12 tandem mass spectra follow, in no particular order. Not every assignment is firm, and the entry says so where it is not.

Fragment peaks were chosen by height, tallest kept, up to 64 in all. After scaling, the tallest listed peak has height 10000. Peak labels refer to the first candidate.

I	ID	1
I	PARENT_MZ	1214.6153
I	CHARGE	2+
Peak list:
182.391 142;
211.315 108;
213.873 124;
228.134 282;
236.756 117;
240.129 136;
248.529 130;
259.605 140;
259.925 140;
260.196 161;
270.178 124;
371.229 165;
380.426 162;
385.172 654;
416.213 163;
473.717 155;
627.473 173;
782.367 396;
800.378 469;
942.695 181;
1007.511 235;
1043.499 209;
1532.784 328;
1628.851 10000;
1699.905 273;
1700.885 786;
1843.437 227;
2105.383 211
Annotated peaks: 228.134 internal-IN, 260.196 y2, 371.229 y3-H2O, 385.172 internal-PSEA, 416.213 b4, 782.367 b8-H2O, 800.378 b8, 1628.851 y14
Rank 1: TSINPSEAPPSIVNEDFLQELK - low

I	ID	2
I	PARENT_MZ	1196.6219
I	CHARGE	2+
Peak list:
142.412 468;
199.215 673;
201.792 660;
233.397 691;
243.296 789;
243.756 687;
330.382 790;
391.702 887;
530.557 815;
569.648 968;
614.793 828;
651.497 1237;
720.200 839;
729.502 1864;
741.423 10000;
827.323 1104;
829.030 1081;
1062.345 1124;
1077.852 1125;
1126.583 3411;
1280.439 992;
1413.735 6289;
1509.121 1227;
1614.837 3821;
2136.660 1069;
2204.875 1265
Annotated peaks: 741.423 y7, 1126.583 y11, 1413.735 y14
Rank 1: VYSQSTLSLSTVANEAPNNLGVK - low

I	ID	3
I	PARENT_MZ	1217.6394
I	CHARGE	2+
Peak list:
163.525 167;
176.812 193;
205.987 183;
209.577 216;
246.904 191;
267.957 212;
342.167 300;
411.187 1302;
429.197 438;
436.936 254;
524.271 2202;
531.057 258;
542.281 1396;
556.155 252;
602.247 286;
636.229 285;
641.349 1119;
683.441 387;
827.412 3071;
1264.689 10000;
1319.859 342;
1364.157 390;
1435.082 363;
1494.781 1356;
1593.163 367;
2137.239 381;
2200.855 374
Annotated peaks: 342.167 b3, 411.187 b4-H2O, 429.197 b4, 524.271 b5-H2O, 542.281 b5, 641.349 b6, 827.412 b8, 1264.689 y11, 1494.781 y13
Rank 1: [Acetyl]-ADLSLVDALTEPPPEIEGEIKR - high
Order not fixed by the main ion series: A1-L3, D7-A8, T10-E11, P12-R22

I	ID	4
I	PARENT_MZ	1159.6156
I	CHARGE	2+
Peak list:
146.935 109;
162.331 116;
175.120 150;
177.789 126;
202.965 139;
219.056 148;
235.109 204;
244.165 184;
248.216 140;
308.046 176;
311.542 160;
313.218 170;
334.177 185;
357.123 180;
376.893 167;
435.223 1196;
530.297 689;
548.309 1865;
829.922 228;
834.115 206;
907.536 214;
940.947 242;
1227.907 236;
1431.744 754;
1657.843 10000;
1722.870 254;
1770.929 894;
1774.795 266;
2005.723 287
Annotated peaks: 175.120 y1, 235.109 internal-SF, 334.177 internal-SFV, 435.223 internal-TSFV, 530.297 b5-H2O, 548.309 b5, 1431.744 y13, 1657.843 y15, 1770.929 y16
Rank 1: ITSFVIPEPSLTSQTVQEVSR - low

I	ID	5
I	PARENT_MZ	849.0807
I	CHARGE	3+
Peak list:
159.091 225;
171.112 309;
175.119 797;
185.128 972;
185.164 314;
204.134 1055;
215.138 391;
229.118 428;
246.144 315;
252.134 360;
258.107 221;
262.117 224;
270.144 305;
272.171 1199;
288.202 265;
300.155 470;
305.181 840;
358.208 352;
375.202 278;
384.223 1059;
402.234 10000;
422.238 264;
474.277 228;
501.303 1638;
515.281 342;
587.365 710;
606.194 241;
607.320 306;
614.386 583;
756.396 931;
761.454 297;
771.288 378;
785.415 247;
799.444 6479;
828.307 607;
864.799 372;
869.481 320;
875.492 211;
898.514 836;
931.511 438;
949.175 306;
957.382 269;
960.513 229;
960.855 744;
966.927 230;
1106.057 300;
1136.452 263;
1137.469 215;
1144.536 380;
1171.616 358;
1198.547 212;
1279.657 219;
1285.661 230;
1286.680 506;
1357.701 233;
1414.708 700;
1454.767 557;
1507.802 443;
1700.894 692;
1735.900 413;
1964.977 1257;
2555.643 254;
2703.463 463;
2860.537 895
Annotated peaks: 159.091 imm. W, 204.134 y2, 252.134 internal-GPP, 305.181 y3, 375.202 internal-NFI, 384.223 y4-H2O, 402.234 y4, 422.238 internal-PPGGL, 501.303 y5, 614.386 y6, 761.454 y7, 771.288 b7-NH3, 828.307 b8-NH3, 875.492 y8, 1136.452 b12-NH3, 1279.657 y11, 1700.894 y16
Rank 1: GQGNWNMGPPGGLQEFNFIVPTGK - high
Order not fixed by the main ion series: G1-G8, P9-L13, Q14-F16, G23-K24

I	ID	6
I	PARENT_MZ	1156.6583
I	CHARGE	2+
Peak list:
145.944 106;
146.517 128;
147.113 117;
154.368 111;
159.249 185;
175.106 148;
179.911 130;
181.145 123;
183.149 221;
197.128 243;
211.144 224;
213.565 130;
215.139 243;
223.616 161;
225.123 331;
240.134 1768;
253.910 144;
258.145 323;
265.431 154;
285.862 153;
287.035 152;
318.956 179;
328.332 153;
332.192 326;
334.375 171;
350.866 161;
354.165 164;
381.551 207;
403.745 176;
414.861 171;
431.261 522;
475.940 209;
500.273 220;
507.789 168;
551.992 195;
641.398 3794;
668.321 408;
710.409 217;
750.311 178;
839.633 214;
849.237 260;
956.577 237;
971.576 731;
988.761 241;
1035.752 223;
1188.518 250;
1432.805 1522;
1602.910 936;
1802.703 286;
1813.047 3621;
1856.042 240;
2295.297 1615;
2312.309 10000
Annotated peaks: 147.113 y1, 215.139 a2, 225.123 b2-H2O, 240.134 internal-AVS-H2O, 258.145 internal-AVS, 332.192 y3, 354.165 b3-H2O, 431.261 y4, 500.273 b4, 641.398 y6, 710.409 b6, 956.577 y9, 1432.805 y13, 1602.910 y15, 1813.047 y17, 2312.309 p
Rank 1: EIEKPIAVSELFTTLPIVQGK - high
Order not fixed by the main ion series: E1-K4, P5-I6, A7-V8, S9-F12, T13-L15, P16-I17, Q19-G20

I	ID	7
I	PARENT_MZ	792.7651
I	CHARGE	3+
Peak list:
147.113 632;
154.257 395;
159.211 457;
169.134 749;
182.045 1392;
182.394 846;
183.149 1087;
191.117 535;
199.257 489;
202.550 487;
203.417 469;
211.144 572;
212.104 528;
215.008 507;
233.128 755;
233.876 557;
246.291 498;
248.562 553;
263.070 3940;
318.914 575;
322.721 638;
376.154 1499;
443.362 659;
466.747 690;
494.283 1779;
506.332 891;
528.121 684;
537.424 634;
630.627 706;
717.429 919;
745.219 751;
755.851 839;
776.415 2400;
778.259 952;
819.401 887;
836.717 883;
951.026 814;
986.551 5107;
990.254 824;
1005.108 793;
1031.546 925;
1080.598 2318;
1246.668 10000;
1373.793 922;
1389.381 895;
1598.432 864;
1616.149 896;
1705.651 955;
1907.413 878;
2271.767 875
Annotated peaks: 147.113 y1, 212.104 internal-PGG, 506.332 internal-PPVLV, 776.415 y8, 819.401 b9, 986.551 y10, 1031.546 b11, 1246.668 y12
Rank 1: AENPGGPPVLVVPYPILASGETAK - high
Order not fixed by the main ion series: A1-V9, L10-V11, P13-Y14, P15-I16, L17-A23

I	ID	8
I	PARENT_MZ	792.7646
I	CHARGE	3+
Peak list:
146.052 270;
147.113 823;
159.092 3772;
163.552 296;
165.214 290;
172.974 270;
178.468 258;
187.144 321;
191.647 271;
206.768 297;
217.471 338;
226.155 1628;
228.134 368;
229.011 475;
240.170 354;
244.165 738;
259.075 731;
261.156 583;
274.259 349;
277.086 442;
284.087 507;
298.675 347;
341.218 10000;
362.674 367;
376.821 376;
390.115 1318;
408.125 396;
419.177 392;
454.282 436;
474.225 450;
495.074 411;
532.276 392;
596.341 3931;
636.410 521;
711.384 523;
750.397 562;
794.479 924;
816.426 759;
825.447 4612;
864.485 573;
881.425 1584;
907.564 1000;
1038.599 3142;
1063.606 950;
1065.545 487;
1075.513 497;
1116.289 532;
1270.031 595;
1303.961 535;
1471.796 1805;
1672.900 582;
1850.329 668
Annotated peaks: 147.113 y1, 159.092 imm. W, 226.155 y2-H2O, 244.165 y2, 298.675 y6^2+, 341.218 y3, 454.282 b9^2+, 532.276 y11-H2O^2+, 596.341 y6, 636.410 b6, 794.479 b8, 825.447 y9, 907.564 b9, 1038.599 b10
Rank 1: SPKPLLTGLMWAQQGATPGTPPK - high
Order not fixed by the main ion series: S1-L6, T7-G8, W11-Q14, G15-T17, P18-T20

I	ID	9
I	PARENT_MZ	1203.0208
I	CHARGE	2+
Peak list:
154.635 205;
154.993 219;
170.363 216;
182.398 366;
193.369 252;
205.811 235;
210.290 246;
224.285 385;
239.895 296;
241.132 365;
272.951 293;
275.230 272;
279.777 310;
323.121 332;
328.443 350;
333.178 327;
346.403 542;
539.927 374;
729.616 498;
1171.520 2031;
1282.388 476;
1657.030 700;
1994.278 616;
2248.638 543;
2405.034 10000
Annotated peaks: 333.178 y3, 2405.034 p
Rank 1: EEGYEPDKTEAEDYVM[Oxidation]AVADK - low

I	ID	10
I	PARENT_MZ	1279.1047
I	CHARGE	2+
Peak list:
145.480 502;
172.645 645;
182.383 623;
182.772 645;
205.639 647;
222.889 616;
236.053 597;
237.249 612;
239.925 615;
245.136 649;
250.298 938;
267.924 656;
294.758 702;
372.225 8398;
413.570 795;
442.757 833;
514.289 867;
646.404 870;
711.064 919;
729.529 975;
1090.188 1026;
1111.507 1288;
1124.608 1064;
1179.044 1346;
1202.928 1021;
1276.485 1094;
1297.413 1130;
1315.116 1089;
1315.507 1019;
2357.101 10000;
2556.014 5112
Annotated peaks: 372.225 y3, 1179.044 y26^2+, 2357.101 y26
Rank 1: LSPGNSGSYSSGGSSASASGSSVTIPQK - low

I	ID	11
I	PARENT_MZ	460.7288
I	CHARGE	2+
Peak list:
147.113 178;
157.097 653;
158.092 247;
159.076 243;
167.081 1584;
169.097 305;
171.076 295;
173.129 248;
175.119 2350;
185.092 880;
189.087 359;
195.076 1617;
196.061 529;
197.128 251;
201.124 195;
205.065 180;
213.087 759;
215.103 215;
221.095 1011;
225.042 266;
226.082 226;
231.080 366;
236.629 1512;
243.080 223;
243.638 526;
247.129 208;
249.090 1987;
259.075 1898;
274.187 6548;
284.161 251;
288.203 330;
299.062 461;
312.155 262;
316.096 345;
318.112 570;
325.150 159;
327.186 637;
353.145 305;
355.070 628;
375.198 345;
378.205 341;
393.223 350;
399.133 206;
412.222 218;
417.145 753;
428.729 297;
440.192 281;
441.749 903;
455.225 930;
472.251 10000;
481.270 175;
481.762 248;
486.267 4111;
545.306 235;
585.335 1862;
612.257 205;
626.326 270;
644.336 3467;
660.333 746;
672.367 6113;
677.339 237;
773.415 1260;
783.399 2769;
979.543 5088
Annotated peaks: 158.092 y1-NH3, 169.097 internal-PA, 171.076 internal-TS-H2O, 173.129 internal-SL-CO, 175.119 y1, 185.092 b2-CH4SO, 189.087 internal-TS, 201.124 internal-SL, 221.095 a2, 231.080 b2-H2O, 236.629 y4^2+, 249.090 b2, 318.112 b3-H2O, 375.198 y3, 378.205 y7-H2O^2+, 428.729 p-CH4SO^2+, 455.225 y4-NH3, 472.251 y4, 585.335 y5, 672.367 y6, 773.415 y7
Rank 1: M[Oxidation]TSLPAER - very high
Order not fixed by the main ion series: A6-E7

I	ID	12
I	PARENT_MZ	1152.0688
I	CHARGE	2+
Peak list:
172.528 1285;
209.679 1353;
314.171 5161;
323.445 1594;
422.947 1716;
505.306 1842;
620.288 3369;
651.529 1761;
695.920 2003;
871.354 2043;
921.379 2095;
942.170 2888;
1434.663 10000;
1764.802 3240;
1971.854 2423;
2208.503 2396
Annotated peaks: 314.171 b3, 620.288 y6, 921.379 y9, 1434.663 y14
Rank 1: AELLLAEEPGFLVGEDGEDTAK - low

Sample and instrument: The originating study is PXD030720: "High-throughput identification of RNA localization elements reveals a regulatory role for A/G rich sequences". Biological source: Mus musculus. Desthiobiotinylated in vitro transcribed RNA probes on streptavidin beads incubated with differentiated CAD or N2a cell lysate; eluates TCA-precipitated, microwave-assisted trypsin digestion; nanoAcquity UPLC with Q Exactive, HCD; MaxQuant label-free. Proteins were cut into peptides with trypsin. Acquired on Q Exactive HF. Processing: isotope clusters collapsed and converted to charge 1; other peaks left as measured.